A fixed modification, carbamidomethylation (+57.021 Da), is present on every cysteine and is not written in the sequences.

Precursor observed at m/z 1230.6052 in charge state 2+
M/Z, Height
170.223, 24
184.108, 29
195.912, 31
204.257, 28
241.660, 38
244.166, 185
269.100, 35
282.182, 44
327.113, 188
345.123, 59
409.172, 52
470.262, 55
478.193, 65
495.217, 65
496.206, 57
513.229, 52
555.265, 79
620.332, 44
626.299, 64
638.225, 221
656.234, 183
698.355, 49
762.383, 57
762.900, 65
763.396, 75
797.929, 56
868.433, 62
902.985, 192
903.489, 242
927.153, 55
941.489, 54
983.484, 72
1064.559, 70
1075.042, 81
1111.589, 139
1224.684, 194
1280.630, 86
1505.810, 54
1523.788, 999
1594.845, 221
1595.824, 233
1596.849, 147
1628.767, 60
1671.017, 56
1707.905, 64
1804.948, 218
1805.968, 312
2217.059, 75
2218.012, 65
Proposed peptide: (-17.03)-QEAPSCPLAPSDLGLSRPMPEPK
Chance of being right: 0.99
Mods: cyclisation to pyroglutamate on the N-terminus; Elemental formula: C106H170N28O35S2; Theoretical neutral mass: 2459.1825 Da; Matched intensity: 66%; Protein: General transcription factor II-I repeat domain-containing protein 1 (GTF2IRD1, Q9UHL9); Protein positions: 272-294; Organism: Homo sapiens
Peak annotations:
y2	244.166
PLA internal	282.182
PSC-H2O internal	327.113
PSC internal	345.123
b4	409.172
y4	470.262
b5-H2O	478.193
b5	496.206
PSCPLA internal	626.299
b6-H2O	638.225
b6	656.234
y6	698.355
y15^2+	797.929
y17^2+	902.985
y17^2+ isotope	903.489
y8	941.489
y20^2+	1075.042
y10	1111.589
y11	1224.684
y14	1523.788
y15	1594.845
y16	1707.905
y17	1804.948
b21	2217.059

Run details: The sample was obtained from Homo sapiens. Conditions of this sample: strain: U2OS; treatment: hydroxyurea; time: 24 h; extract: His10-SUMO-2 conjugate purification (denaturing). Digestion enzyme: trypsin. Fragmentation technique: HCD.